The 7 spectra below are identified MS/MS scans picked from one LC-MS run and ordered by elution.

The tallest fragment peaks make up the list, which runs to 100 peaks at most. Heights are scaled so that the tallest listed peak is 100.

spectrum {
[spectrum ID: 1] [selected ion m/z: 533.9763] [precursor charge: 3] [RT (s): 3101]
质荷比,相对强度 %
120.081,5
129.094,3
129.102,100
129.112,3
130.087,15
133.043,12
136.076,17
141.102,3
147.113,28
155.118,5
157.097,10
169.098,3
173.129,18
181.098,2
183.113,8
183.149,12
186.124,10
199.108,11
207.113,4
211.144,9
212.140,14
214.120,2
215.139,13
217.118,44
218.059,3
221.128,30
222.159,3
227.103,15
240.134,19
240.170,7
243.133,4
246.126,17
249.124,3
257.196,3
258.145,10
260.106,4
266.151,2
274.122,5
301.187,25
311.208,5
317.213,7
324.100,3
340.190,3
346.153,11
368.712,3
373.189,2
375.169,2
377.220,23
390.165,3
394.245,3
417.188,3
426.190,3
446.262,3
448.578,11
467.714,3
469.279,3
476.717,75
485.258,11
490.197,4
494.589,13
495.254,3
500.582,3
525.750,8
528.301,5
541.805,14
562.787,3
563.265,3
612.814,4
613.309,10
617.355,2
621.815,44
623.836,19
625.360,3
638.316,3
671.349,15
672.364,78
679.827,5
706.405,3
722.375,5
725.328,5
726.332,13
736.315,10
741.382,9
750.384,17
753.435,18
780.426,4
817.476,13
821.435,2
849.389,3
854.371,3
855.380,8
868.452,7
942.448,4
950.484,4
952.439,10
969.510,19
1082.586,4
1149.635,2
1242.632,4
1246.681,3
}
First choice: KKPPAKEDFLEGLK
P(correct): 0.99
Identified fragments: 120.081 imm(F), 129.102 b2^2, 130.087 y1-NH3, 147.113 y1, 240.170 b2-NH3, 257.196 b2, 266.151 internal PPA, 317.213 y3, 394.245 internal KPPA, 446.262 y4, 448.578 y12^3, 528.301 prec-NH3^3, 623.836 y11^2, 638.316 internal PPAKED, 672.364 y12^2, 706.405 y6, 821.435 y7, 950.484 y8, 1149.635 y10, 1246.681 y11
Probable co-eluting peptide: VGTVC[Carbamidomethyl]LTDQRPAPGK [z=3] - 157.097 b2, 258.145 b3, 301.187 y3, 469.279 y5, 753.435 y7, 969.510 y9, 1242.632 y11

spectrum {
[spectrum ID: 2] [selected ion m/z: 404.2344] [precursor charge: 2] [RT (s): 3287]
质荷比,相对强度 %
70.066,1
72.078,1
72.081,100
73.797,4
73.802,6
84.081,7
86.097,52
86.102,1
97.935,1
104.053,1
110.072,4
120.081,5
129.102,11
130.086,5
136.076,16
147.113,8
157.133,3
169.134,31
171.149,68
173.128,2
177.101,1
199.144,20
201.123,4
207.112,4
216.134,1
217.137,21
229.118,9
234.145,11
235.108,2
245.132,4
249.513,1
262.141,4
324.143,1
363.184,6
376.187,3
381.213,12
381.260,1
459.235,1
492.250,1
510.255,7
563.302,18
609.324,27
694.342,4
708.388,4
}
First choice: VVVEFSK
P(correct): 0.99
Identified fragments: 72.081 imm(V), 84.081 imm(K-NH3), 120.081 imm(F), 129.102 y1-H2O, 130.086 y1-NH3, 147.113 y1, 171.149 a2, 199.144 b2, 201.123 internal VE-CO, 207.112 internal FS-CO, 216.134 y2-H2O, 229.118 internal VE, 234.145 y2, 235.108 internal FS, 376.187 internal VEF, 381.213 y3, 492.250 y4-H2O, 510.255 y4, 609.324 y5, 708.388 y6

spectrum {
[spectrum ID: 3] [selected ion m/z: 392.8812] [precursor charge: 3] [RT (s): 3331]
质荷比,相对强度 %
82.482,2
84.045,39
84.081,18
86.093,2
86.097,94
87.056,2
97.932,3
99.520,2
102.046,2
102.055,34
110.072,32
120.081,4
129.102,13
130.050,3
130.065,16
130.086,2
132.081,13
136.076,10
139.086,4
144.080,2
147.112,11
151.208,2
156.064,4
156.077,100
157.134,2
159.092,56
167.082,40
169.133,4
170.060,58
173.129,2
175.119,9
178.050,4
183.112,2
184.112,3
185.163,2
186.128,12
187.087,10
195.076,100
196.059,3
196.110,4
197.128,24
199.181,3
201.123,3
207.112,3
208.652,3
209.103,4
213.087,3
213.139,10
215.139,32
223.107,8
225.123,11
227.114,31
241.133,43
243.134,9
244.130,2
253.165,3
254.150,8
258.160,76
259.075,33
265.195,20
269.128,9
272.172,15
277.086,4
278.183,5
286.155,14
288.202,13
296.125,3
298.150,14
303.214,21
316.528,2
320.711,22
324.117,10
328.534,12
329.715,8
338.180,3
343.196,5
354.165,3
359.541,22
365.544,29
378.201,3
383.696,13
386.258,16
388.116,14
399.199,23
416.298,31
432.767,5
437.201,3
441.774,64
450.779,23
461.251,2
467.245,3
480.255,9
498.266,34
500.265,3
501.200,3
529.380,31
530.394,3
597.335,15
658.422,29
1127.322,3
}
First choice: EM[Oxidation]ELELIRK
P(correct): 0.99
Identified fragments: 84.045 imm(E-H2O), 84.081 imm(K-NH3), 86.097 imm(L/I), 102.055 a1, 129.102 y1-H2O, 130.086 y1-NH3, 147.112 y1, 208.652 y3^2, 213.087 b2-CH4SO, 259.075 b2-H2O, 265.195 y4^2, 277.086 b2, 303.214 y2, 320.711 y5-H2O^2, 329.715 y5^2, 386.258 y6^2, 388.116 b3-H2O, 416.298 y3, 441.774 y7-H2O^2, 450.779 y7^2, 501.200 b4-H2O, 529.380 y4, 658.422 y5

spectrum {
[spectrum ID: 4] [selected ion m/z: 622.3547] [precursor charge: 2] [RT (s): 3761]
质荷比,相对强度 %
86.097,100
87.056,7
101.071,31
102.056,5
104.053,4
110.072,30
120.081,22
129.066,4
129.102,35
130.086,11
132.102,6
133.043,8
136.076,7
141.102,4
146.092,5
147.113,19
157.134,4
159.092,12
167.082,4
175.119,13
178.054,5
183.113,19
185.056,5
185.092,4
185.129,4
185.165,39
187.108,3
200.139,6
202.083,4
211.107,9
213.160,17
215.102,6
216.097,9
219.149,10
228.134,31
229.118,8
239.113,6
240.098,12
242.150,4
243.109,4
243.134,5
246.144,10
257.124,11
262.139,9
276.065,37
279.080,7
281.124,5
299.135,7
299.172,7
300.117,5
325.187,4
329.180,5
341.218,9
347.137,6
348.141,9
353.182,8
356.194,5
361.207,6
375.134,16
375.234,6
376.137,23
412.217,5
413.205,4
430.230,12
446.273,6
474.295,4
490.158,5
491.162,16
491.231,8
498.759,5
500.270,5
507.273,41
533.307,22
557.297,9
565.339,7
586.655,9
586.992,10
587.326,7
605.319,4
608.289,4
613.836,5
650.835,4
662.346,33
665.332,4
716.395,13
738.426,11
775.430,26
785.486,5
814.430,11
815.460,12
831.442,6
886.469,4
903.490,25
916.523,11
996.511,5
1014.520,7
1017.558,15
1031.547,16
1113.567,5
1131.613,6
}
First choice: LVQQLESATVR
P(correct): 0.99
Identified fragments: 86.097 imm(L/I), 101.071 imm(Q), 102.056 imm(E), 175.119 y1, 185.165 a2, 213.160 b2, 341.218 b3, 356.194 internal VQQ, 375.234 y3, 446.273 y4, 507.273 y9-H2O^2, 533.307 y5, 557.297 y10-NH3^2, 565.339 b5-NH3, 613.836 prec-NH3^2, 662.346 y6, 775.430 y7, 886.469 y8-NH3, 903.490 y8, 1014.520 y9-NH3, 1031.547 y9

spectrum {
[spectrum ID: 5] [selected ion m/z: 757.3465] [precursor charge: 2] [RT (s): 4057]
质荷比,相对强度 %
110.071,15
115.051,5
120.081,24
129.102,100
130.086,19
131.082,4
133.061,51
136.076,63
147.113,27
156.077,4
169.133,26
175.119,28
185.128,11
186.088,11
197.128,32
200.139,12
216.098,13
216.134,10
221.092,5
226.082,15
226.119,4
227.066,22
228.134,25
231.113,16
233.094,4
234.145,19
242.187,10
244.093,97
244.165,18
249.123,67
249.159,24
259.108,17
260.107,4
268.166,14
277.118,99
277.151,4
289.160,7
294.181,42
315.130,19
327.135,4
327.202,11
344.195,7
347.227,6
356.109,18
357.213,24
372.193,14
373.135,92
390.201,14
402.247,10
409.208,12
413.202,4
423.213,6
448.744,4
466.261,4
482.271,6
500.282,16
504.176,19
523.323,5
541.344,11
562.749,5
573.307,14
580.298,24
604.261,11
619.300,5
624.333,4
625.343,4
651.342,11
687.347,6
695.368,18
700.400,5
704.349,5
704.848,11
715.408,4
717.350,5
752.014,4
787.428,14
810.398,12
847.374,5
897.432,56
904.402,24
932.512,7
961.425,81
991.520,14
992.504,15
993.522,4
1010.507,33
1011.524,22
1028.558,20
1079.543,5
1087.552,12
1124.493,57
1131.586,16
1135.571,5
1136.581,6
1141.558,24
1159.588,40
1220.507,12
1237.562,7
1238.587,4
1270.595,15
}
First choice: EFIYGGC[Carbamidomethyl]NGNLNR
P(correct): 0.99
Identified fragments: 120.081 imm(F), 136.076 imm(Y), 175.119 y1, 249.123 a2, 259.108 b2-H2O, 277.118 b2, 289.160 y2, 372.193 b3-H2O, 390.201 b3, 402.247 y3, 562.749 y10^2, 573.307 y5, 619.300 y11^2, 687.347 y6, 847.374 y7, 904.402 y8, 961.425 y9, 1124.493 y10, 1237.562 y11

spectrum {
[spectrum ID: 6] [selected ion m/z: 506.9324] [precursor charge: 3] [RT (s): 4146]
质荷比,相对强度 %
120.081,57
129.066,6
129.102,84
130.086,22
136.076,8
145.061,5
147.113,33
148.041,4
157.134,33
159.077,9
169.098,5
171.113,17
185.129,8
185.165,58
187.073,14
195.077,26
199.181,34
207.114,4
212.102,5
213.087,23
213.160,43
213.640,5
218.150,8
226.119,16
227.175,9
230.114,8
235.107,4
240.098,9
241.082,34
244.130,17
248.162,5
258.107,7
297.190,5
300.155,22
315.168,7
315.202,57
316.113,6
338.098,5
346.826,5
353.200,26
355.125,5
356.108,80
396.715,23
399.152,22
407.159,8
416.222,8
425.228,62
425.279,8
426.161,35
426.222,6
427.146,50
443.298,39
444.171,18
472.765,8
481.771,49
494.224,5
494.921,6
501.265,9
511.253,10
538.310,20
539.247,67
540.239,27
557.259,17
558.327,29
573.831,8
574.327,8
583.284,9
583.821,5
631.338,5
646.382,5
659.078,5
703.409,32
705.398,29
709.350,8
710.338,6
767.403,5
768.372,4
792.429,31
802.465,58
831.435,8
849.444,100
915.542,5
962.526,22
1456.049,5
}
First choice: QEDALLGSFDKPAK
P(correct): 0.99
Identified fragments: 120.081 imm(F), 129.102 y1-H2O, 130.086 y1-NH3, 145.061 internal GS, 147.113 y1, 157.134 internal AL-CO, 159.077 internal DA-CO, 169.098 internal PA, 171.113 internal LG, 185.129 internal AL, 187.073 internal DA, 199.181 internal LL-CO, 207.114 internal SF-CO, 213.640 y4-NH3^2, 218.150 y2, 227.175 internal LL, 230.114 a2, 235.107 internal SF, 240.098 b2-H2O, 241.082 b2-NH3, 244.130 internal DK, 258.107 b2, 297.190 y3-H2O, 300.155 internal DAL, 315.202 y3, 316.113 internal EDA, 353.200 y6^2, 355.125 b3-H2O, 356.108 b3-NH3, 396.715 y7^2, 407.159 internal GSFD, 416.222 y8-H2O^2, 425.228 y8^2, 426.161 b4-H2O, 427.146 b4-NH3, 443.298 y4, 444.171 b4, 472.765 y9-H2O^2, 481.771 y9^2, 501.265 prec-NH3^3, 538.310 y10^2, 539.247 b5-H2O, 540.239 b5-NH3, 557.259 b5, 558.327 y5, 573.831 y11^2, 631.338 y12^2, 705.398 y6, 709.350 b7-H2O, 710.338 b7-NH3, 792.429 y7, 831.435 y8-H2O, 849.444 y8, 962.526 y9

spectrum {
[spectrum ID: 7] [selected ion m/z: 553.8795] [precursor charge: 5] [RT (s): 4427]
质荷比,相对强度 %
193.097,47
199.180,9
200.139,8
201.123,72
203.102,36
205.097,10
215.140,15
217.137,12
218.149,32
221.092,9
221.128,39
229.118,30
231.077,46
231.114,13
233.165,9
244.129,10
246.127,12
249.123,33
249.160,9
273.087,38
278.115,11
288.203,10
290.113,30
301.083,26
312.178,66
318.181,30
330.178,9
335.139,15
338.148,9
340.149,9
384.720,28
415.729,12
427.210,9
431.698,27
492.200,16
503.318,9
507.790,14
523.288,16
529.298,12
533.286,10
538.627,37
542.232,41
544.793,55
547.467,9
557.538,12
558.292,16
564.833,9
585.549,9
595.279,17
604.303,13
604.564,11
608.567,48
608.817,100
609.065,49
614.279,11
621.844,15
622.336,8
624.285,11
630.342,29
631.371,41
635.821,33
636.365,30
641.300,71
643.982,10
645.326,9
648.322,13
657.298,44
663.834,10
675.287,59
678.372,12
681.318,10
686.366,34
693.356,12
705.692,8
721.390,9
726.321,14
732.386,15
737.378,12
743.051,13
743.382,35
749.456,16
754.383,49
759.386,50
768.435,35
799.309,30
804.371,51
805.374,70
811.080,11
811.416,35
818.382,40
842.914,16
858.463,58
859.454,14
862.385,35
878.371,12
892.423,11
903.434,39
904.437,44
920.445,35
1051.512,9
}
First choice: NGYGFINRDDNKEDIFVHQTAIAK
P(correct): 0.90
Identified fragments: 200.139 y2-H2O, 201.123 y2-NH3, 218.149 y2, 335.139 b3, 384.720 y7^2, 503.318 y5, 507.790 y9^2, 538.627 y14^3, 621.844 y11^2, 631.371 y6, 686.366 y12^2, 743.051 y19^3, 768.435 y7, 811.080 y21^3, 904.437 b8-H2O

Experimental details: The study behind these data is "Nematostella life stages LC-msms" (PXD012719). The specimen is from Nematostella vectensis. Proteolytic enzyme: trypsin. Setup: Q Exactive, HCD.